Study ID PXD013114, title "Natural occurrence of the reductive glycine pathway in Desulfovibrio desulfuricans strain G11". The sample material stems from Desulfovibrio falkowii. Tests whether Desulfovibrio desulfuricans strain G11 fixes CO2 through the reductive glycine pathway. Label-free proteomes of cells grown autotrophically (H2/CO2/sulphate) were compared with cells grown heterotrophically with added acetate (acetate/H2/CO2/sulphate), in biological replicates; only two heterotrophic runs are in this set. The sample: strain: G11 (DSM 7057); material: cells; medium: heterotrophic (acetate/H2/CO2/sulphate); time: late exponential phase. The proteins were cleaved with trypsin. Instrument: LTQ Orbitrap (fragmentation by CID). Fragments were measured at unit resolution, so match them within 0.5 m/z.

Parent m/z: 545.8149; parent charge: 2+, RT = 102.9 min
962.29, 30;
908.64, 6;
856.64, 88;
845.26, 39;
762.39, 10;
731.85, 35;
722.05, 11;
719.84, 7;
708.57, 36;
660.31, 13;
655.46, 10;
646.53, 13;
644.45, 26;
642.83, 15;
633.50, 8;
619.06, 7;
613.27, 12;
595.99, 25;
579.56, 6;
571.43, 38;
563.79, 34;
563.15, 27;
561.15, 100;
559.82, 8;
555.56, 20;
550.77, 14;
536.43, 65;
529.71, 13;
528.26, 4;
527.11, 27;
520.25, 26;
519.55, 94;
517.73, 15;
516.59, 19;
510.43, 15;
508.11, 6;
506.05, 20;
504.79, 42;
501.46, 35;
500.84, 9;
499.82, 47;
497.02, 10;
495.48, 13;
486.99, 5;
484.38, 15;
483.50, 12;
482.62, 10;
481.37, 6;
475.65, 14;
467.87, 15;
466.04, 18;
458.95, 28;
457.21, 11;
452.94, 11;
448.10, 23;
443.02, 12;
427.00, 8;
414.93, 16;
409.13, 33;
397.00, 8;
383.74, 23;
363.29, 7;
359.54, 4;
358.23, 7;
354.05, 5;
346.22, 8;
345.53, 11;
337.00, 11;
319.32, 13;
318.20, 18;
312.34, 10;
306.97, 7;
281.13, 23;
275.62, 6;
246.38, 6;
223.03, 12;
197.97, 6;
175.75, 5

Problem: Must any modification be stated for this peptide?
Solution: No, nothing to report.

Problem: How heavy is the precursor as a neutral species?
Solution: 1089.615 Da, the result of (m/z minus 1.00728) times 2.

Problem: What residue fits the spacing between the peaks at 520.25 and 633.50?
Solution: Delta = 113.25; match: leucine or isoleucine (L/I) (residue mass 113.08).

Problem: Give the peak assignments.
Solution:
m/z 246.38: y2 +AR
m/z 571.43: y5 +LVL
m/z 856.64: y8 +DGL
m/z 510.43: y9^2 +Y
m/z 520.25: b5
m/z 633.50: b6 +L
m/z 845.26: b8 +VL
m/z 536.43: parent-H2O^2

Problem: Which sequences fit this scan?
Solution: AYDGLLVLAR
Confidence in the match: 95%